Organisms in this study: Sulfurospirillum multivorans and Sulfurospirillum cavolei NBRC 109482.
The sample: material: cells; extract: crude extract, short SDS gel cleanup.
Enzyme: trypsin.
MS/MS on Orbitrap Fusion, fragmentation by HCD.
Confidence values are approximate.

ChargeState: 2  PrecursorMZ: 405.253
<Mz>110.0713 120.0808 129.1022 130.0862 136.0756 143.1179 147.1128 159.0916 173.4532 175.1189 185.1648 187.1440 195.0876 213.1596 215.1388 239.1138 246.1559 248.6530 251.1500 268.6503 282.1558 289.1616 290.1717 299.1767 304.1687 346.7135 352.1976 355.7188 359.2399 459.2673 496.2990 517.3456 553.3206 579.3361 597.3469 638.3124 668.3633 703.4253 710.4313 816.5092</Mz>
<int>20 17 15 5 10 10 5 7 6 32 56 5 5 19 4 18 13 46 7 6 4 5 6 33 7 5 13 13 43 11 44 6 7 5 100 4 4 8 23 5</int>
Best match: SLLHAIR (confidence 90%)
Mods: none | Monoisotopic mass: 808.4919 Da | Intensity explained: 28% | Backbone bonds with an ion: 3 of 6 | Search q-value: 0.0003 | From protein: histidine kinase (cheA, A0AA86AL82) | Taxon: Sulfurospirillum multivorans | Measured neutral mass: 808.491 Da | Order not fixed by the main ion series: S1-L3, A5-I6
Peak assignments: {"imm H": 110.07, "y1": 175.12, "y4 2+": 248.65, "y3": 359.24, "y4": 496.30}